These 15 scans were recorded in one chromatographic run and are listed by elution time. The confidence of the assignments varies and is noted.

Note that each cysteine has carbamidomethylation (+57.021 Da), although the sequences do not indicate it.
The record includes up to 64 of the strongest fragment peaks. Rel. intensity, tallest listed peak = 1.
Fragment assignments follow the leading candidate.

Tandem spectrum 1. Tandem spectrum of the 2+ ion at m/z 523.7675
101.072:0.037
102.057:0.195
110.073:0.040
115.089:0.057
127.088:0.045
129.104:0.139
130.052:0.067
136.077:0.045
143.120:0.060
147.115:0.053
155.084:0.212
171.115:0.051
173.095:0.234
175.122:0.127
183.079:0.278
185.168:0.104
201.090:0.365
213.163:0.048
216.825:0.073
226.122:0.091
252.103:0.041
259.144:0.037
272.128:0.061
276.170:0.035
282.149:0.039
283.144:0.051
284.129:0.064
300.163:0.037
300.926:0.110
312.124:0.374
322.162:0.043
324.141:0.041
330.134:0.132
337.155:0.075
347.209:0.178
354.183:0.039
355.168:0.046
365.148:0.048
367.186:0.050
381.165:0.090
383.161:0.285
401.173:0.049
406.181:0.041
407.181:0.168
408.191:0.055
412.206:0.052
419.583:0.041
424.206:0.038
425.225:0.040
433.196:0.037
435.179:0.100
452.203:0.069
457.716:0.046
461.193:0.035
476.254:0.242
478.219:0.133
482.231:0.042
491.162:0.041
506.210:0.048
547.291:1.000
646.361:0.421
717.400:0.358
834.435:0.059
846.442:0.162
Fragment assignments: [(175.122, "y1"), (276.170, "y2"), (347.209, "y3"), (476.254, "y4"), (547.291, "y5"), (646.361, "y6"), (717.400, "y7"), (846.442, "y8"), (201.090, "b2"), (330.134, "b3"), (401.173, "b4"), (259.144, "y2-NH3"), (183.079, "b2-H2O"), (312.124, "b3-H2O"), (383.161, "b4-H2O"), (482.231, "b5-H2O"), (102.057, "a1"), (173.095, "a2"), (143.120, "int. AV-CO"), (171.115, "int. AV"), (272.128, "int. AEA"), (282.149, "int. EAV-H2O"), (300.163, "int. EAV")]
What it could be:
- EAEAVAEATR (prob. 99%)
Taxon: Brochothrix thermosphacta
Termini: one end was not made by the enzyme

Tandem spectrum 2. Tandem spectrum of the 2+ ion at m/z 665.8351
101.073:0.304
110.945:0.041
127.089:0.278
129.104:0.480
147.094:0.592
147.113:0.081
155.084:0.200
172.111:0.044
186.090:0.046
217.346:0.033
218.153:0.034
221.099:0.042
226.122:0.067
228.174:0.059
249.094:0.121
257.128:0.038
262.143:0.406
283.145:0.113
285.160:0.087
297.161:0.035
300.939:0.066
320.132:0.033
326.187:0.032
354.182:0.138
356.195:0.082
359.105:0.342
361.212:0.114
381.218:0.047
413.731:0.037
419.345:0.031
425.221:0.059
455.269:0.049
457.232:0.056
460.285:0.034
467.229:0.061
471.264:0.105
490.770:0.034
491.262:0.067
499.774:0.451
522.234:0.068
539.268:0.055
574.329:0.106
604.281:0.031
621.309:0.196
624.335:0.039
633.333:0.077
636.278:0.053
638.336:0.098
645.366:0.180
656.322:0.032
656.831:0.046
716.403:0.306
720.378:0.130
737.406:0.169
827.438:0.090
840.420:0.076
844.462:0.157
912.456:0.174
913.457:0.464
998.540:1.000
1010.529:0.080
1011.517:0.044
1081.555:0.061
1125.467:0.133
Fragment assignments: [(147.113, "y1"), (218.153, "y2"), (381.218, "y3"), (624.335, "y5"), (840.420, "y7"), (1010.529, "y9"), (1081.555, "y10"), (249.094, "b2"), (320.132, "b3"), (129.104, "y1-H2O"), (221.099, "a2"), (633.333, "prec-CH4SO 2+"), (656.322, "prec-H2O 2+")]
What it could be:
- M(+15.99)TAGITDKDYAK at M+1 (prob. 70%)

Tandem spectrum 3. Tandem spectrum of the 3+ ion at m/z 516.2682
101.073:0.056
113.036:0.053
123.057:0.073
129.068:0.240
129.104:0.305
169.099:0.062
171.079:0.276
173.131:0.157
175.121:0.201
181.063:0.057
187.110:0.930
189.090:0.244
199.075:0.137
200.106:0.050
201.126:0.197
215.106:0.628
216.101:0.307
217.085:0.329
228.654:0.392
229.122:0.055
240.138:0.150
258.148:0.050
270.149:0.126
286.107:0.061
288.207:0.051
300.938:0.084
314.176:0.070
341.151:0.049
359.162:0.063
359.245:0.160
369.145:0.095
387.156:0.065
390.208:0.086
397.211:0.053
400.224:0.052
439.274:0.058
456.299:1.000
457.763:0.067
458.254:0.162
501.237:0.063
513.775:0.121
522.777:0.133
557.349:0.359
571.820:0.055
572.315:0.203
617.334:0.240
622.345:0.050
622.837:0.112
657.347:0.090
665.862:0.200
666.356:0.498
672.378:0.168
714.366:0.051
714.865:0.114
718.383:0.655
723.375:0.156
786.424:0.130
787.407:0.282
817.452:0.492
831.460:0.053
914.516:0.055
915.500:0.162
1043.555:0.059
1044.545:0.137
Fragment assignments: [(175.121, "y1"), (288.207, "y2"), (359.245, "y3"), (456.299, "y4"), (228.654, "y4 2+"), (557.349, "y5"), (672.378, "y6"), (787.407, "y7"), (915.500, "y8"), (458.254, "y8 2+"), (1044.545, "y9"), (522.777, "y9 2+"), (572.315, "y10 2+"), (622.837, "y11 2+"), (666.356, "y12 2+"), (723.375, "y13 2+"), (216.101, "b2"), (439.274, "y4-NH3"), (513.775, "y9-H2O 2+"), (657.347, "y12-H2O 2+"), (714.366, "y13-H2O 2+"), (714.865, "y13-NH3 2+"), (199.075, "b2-NH3"), (286.107, "b3-NH3"), (387.156, "b4-NH3"), (169.099, "int. PA"), (171.079, "int. ST-H2O"), (173.131, "int. TV-CO"), (189.090, "int. ST"), (201.126, "int. TV"), (217.085, "int. DT"), (229.122, "int. VE"), (240.138, "int. EK-H2O"), (258.148, "int. EK"), (270.149, "int. TPA"), (359.162, "int. KN(+0.98)D")]
What it could be:
- TNSTVEKN(+0.98)DTPAIR (prob. 85%)
- TN(+0.98)STVEKNDTPAIR (prob. 15%)
Taxon: Brochothrix thermosphacta

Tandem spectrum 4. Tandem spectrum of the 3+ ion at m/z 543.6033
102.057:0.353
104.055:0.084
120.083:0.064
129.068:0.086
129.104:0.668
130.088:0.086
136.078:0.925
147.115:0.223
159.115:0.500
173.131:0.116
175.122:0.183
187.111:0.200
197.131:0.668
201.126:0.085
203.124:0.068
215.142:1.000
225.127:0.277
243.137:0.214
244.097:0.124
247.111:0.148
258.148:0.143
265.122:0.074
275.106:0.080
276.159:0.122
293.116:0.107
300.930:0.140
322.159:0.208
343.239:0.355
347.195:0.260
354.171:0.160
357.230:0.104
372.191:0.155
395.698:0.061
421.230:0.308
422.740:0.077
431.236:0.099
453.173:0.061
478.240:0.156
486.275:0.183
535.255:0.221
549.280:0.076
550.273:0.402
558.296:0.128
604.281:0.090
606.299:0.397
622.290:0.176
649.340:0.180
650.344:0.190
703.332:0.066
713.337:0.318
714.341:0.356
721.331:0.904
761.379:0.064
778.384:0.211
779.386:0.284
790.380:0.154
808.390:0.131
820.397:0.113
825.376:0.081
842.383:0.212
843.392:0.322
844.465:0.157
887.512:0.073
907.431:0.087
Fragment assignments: [(147.115, "y1"), (276.159, "y2"), (347.195, "y3"), (478.240, "y4"), (549.280, "y5"), (606.299, "y6"), (721.331, "y7"), (820.397, "y8"), (907.431, "y9"), (187.111, "b2"), (558.296, "b6"), (808.390, "b8"), (129.104, "y1-H2O"), (130.088, "y1-NH3"), (258.148, "y2-H2O"), (790.380, "b8-H2O"), (395.698, "b8-H2O 2+"), (159.115, "a2"), (244.097, "int. N(+0.98)AG"), (372.191, "int. KN(+0.98)AG"), (102.057, "immonium E"), (104.055, "immonium M"), (136.078, "immonium Y")]
What it could be:
- SVKN(+0.98)AGYSVDGAMAEK at M+1 (prob. 90%)

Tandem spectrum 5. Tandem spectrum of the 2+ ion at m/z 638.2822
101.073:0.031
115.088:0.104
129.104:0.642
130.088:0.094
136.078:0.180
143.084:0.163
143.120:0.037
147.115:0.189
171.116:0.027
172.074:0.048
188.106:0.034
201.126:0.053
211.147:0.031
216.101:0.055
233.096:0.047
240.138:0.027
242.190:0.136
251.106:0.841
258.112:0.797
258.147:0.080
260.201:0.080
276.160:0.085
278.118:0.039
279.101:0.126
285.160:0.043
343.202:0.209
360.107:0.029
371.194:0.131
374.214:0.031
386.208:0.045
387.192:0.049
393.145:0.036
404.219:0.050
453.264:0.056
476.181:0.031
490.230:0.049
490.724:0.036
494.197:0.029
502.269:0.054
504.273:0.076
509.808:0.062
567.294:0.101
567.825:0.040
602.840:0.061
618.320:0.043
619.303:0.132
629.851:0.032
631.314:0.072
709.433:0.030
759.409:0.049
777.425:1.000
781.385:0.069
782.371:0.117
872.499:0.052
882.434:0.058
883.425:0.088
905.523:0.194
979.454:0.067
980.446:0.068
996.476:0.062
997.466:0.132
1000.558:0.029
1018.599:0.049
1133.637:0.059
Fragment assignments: [(147.115, "y1"), (260.201, "y2"), (504.273, "y4"), (619.303, "y5"), (782.371, "y6"), (883.425, "y7"), (997.466, "y8"), (279.101, "b2"), (393.145, "b3"), (494.197, "b4"), (129.104, "y1-H2O"), (130.088, "y1-NH3"), (242.190, "y2-H2O"), (979.454, "y8-H2O"), (980.446, "y8-NH3"), (490.230, "y8-H2O 2+"), (490.724, "y8-NH3 2+"), (476.181, "b4-H2O"), (251.106, "a2"), (360.107, "int. N(+0.98)DE"), (136.078, "immonium Y")]
What it could be:
- DYNTYN(+0.98)DEIK (prob. 98%)
Taxon: Brochothrix thermosphacta

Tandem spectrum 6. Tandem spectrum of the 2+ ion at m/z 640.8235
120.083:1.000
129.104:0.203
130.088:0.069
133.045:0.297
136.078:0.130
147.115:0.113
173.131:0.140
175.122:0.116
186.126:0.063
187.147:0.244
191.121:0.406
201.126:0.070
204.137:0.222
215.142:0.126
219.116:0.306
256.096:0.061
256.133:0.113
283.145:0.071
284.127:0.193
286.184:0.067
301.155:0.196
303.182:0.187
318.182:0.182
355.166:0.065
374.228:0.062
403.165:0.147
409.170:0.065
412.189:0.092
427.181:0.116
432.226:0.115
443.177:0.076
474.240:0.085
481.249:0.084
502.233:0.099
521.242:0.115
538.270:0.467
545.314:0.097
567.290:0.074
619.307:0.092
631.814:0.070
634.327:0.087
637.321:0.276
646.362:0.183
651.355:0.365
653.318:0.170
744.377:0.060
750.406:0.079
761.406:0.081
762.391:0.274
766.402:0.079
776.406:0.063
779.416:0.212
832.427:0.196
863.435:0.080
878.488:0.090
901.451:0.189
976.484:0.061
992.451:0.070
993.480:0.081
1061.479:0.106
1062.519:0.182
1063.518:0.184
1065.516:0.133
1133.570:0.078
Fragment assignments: [(147.115, "y1"), (204.137, "y2"), (318.182, "y3"), (481.249, "y4"), (538.270, "y5"), (651.355, "y6"), (779.416, "y7"), (878.488, "y8"), (1133.570, "y11"), (567.290, "y11 2+"), (219.116, "b2"), (403.165, "b4"), (502.233, "b5"), (129.104, "y1-H2O"), (130.088, "y1-NH3"), (186.126, "y2-H2O"), (301.155, "y3-NH3"), (521.242, "y5-NH3"), (634.327, "y6-NH3"), (762.391, "y7-NH3"), (191.121, "a2"), (474.240, "a5"), (631.814, "prec-H2O 2+"), (256.096, "int. ASD(-18.01)"), (284.127, "int. SD(-18.01)V"), (355.166, "int. ASD(-18.01)V"), (412.189, "int. SD(-18.01)VQ"), (120.083, "immonium F"), (136.078, "immonium Y")]
What it could be:
- FASD(-18.01)VQLGYNGK (prob. 55%)
- FAS(-18.01)DVQLGYNGK (prob. 30%)
Taxon: Brochothrix thermosphacta

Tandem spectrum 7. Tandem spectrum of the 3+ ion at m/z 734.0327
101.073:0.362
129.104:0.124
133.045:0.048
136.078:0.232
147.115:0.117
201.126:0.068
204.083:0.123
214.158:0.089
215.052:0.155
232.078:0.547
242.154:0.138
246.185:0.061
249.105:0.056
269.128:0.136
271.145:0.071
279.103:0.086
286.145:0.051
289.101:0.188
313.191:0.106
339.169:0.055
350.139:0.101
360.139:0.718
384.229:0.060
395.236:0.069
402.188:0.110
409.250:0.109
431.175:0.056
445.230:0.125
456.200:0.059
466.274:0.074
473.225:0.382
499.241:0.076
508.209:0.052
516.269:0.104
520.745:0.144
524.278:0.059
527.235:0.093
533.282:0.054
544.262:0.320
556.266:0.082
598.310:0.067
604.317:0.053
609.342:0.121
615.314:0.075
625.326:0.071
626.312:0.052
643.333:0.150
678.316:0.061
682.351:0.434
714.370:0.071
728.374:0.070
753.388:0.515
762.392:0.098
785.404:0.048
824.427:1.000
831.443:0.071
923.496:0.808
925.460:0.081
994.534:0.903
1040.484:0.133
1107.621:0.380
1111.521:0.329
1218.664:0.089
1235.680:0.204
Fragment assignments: none
What it could be: no peptide assigned

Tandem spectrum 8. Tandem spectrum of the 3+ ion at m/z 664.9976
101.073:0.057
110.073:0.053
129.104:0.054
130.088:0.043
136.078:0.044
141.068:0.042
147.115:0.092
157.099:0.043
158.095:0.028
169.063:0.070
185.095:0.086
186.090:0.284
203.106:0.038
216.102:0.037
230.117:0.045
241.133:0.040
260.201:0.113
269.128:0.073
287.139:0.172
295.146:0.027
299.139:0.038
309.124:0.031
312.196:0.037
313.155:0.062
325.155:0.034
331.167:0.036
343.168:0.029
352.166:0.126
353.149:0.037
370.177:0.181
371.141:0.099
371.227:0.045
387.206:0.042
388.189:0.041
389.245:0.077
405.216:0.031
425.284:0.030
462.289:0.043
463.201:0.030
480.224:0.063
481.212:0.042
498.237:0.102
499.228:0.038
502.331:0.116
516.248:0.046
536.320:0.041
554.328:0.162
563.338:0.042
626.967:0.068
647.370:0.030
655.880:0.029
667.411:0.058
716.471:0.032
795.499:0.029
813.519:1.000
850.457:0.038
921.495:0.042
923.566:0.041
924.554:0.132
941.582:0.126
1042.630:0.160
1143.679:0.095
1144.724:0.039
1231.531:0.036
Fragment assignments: [(850.457, "y7"), (921.495, "y8"), (158.095, "y1-NH3"), (110.073, "immonium H"), (136.078, "immonium Y")]
What it could be:
- IPM(+15.99)CGVPYHAVQGYIDR at M+1 (prob. 45%)

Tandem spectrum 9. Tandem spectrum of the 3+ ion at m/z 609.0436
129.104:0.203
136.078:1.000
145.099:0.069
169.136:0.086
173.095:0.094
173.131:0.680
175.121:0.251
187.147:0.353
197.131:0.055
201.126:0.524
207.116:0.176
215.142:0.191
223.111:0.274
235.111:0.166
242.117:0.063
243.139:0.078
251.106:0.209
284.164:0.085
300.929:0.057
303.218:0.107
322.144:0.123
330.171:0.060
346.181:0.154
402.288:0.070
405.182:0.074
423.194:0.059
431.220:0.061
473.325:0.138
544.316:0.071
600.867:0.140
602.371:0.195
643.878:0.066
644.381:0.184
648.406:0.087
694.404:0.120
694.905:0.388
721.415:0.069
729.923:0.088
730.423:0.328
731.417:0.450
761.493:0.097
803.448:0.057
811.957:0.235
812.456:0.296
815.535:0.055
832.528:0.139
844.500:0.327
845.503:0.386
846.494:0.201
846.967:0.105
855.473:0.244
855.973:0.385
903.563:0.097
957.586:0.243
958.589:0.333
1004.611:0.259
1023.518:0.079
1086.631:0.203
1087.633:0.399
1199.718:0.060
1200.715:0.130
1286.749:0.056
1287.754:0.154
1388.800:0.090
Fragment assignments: none
What it could be: unidentified

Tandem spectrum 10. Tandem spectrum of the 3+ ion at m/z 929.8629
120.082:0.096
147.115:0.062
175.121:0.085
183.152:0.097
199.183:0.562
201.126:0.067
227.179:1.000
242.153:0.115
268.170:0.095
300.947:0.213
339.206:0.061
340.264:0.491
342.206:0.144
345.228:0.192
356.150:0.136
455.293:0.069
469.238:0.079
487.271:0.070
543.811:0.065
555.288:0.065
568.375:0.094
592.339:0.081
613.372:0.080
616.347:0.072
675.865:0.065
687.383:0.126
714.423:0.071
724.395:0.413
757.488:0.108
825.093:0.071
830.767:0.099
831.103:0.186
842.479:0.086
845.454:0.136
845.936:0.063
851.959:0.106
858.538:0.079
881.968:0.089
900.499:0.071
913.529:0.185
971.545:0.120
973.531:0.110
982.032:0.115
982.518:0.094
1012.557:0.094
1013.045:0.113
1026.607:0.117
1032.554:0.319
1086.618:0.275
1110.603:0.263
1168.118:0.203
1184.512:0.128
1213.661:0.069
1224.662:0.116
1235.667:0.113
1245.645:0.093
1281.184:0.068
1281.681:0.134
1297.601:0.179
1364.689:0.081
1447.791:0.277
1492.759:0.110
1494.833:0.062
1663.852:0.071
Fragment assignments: [(175.121, "y1"), (345.228, "y3"), (616.347, "y6"), (687.383, "y7"), (900.499, "y9"), (971.545, "y10"), (1213.661, "y12"), (675.865, "y13 2+"), (1447.791, "y14"), (724.395, "y14 2+"), (1663.852, "y16"), (881.968, "y17 2+"), (982.032, "y19 2+"), (1032.554, "y20 2+"), (1110.603, "y22 2+"), (1168.118, "y23 2+"), (1224.662, "y24 2+"), (1281.184, "y25 2+"), (227.179, "b2"), (340.264, "b3"), (568.375, "b5"), (1086.618, "b21 2+"), (973.531, "y19-NH3 2+"), (199.183, "a2"), (201.126, "int. VT"), (342.206, "int. LLN(+0.98)"), (455.293, "int. LLLN(+0.98)"), (1281.681, "y25 2+ M+1")]
What it could be:
- ILLLN(+0.98)GVTSIVTDPHEIANVAGVDGIR (prob. 99%)

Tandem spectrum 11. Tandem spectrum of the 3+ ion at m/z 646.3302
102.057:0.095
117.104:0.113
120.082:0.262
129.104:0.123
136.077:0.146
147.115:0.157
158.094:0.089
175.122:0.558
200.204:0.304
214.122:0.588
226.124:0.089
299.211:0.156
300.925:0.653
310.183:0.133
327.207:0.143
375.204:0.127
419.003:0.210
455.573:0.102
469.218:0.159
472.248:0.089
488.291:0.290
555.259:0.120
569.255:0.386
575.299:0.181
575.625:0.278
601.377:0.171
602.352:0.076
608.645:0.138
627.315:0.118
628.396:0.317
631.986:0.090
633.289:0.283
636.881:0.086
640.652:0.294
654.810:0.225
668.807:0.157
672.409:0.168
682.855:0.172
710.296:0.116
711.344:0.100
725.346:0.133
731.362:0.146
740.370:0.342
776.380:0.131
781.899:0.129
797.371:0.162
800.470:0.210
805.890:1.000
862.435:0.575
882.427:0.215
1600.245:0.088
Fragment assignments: [(175.122, "y1"), (375.204, "y3"), (488.291, "y4"), (601.377, "y5"), (672.409, "y6"), (800.470, "y7"), (740.370, "y13 2+"), (805.890, "y14 2+"), (862.435, "y15 2+"), (214.122, "b3"), (327.207, "b4"), (710.296, "b7"), (158.094, "y1-NH3"), (731.362, "y13-H2O 2+"), (797.371, "y14-NH3 2+"), (299.211, "a4"), (640.652, "prec-NH3 3+"), (102.057, "immonium E")]
What it could be:
- GGVIMDVINAEQAIIAER plus a calcium ion in place of two protons (+37.947 Da), site not determined (prob. 90%)
Taxon: Brochothrix thermosphacta

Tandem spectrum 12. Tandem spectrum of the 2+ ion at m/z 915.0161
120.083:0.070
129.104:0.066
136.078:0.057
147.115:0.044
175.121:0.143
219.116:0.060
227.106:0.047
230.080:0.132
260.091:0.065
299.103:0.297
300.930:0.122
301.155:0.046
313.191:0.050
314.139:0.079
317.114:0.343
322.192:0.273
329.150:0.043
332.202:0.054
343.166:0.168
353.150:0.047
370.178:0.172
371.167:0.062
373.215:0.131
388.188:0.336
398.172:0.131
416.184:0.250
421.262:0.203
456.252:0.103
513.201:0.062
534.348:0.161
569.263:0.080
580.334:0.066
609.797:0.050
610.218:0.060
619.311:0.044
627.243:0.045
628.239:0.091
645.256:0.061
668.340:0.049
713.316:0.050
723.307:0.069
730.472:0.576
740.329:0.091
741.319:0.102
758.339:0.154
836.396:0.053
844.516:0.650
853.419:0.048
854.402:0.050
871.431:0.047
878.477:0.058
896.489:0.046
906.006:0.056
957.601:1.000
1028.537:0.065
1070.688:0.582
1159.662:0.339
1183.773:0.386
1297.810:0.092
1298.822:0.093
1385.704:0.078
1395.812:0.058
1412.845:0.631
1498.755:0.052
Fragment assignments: none
What it could be: not identified

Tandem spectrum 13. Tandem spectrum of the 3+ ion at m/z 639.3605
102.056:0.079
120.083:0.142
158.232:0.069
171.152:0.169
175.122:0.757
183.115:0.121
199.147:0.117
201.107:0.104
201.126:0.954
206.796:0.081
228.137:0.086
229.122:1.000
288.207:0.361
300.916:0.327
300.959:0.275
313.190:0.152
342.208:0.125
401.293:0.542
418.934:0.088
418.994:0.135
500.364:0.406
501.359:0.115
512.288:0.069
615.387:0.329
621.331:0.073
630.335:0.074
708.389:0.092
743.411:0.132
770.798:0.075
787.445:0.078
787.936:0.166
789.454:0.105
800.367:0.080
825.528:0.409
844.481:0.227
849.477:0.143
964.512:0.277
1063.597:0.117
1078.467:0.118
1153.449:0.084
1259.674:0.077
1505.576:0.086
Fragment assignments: [(175.122, "y1"), (288.207, "y2"), (401.293, "y3"), (500.364, "y4"), (615.387, "y5"), (825.528, "y7"), (964.512, "y8"), (1063.597, "y9"), (787.936, "y14 2+"), (844.481, "y15 2+"), (229.122, "b2"), (342.208, "b3"), (1259.674, "y11-NH3"), (630.335, "y11-NH3 2+"), (743.411, "y13-H2O 2+"), (201.126, "a2"), (171.152, "int. VV-CO"), (199.147, "int. VV"), (228.137, "int. QV"), (313.190, "int. IAQ"), (102.056, "immonium E")]
What it could be:
- VEIAQVNVVDPLDVLIR + an aluminium ion in place of three protons (+23.958 Da) (site open) (prob. 90%)

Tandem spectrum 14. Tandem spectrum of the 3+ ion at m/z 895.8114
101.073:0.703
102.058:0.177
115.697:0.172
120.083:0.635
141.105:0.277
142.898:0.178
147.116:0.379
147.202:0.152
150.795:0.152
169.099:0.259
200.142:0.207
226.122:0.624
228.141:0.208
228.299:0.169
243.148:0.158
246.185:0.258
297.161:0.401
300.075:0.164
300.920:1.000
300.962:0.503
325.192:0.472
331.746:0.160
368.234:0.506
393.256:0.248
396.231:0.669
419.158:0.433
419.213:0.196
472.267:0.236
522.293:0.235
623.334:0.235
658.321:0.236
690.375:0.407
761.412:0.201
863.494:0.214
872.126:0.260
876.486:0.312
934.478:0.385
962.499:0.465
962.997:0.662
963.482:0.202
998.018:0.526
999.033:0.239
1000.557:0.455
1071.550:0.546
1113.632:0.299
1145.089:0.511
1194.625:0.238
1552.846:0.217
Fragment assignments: [(147.116, "y1"), (246.185, "y2"), (393.256, "y3"), (522.293, "y4"), (863.494, "y7"), (1000.557, "y8"), (1113.632, "y9"), (876.486, "y15 2+"), (962.499, "y17 2+"), (998.018, "y18 2+"), (1071.550, "y19 2+"), (1145.089, "y20 2+"), (1194.625, "y21 2+"), (169.099, "b2"), (297.161, "b3"), (396.231, "b4"), (690.375, "b6"), (761.412, "b7"), (141.105, "a2"), (368.234, "a4"), (226.122, "int. PQ"), (325.192, "int. PQV"), (101.073, "immonium Q"), (102.058, "immonium E"), (120.083, "immonium F"), (962.997, "y17 2+ M+1")]
What it could be:
- APQVFFAGN(+0.98)SISSTYLHDLIEFVK at M+1 (prob. 90%)
Taxon: Brochothrix thermosphacta

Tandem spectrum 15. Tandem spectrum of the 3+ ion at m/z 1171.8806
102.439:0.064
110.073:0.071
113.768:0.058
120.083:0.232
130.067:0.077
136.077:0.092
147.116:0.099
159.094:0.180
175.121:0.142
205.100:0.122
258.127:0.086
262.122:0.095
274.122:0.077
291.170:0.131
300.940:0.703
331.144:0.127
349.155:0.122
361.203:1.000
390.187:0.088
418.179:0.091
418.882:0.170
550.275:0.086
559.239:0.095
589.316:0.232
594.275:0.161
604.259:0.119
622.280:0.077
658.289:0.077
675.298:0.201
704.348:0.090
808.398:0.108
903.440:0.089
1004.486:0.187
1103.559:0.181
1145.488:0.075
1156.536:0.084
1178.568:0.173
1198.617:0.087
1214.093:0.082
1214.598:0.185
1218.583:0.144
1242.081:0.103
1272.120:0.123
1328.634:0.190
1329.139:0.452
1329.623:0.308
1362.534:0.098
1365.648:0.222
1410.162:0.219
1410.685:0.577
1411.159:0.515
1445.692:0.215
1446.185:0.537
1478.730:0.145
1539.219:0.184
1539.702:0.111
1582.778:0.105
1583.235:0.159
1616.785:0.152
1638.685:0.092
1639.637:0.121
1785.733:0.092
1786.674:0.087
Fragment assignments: [(175.121, "y1"), (361.203, "y2"), (589.316, "y4"), (704.348, "y5"), (903.440, "y7"), (1004.486, "y8"), (1103.559, "y9"), (1218.583, "y10"), (1365.648, "y11"), (1478.730, "y12"), (808.398, "y13 2+"), (1178.568, "y19 2+"), (1214.093, "y20 2+"), (1328.634, "y22 2+"), (1410.162, "y23 2+"), (1445.692, "y24 2+"), (205.100, "b2"), (262.122, "b3"), (349.155, "b4"), (622.280, "b6"), (331.144, "b4-H2O"), (418.179, "b5-H2O"), (604.259, "b6-H2O"), (675.298, "b7-H2O"), (594.275, "a6"), (258.127, "int. WA"), (274.122, "int. SW"), (110.073, "immonium H"), (120.083, "immonium F"), (136.077, "immonium Y"), (159.094, "immonium W"), (1214.598, "y20 2+ M+1"), (1329.139, "y22 2+ M+1"), (1446.185, "y24 2+ M+1")]
What it could be:
- FGGSSWAYNDATSEFYLHLFDVTQADLDWR at M+2 (prob. 70%)
- FGGSSWAYN(+0.98)DATSEFYLHLFDVTQADLDWR at M+1 (prob. 30%)
Taxon: Brochothrix thermosphacta

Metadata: Recorded for this sample: material: bacterial cells; medium: meat simulation medium; time: exponential growth phase. Proteins were cut into peptides with trypsin. The spectra come from Q Exactive HF-X, and fragmentation was by HCD.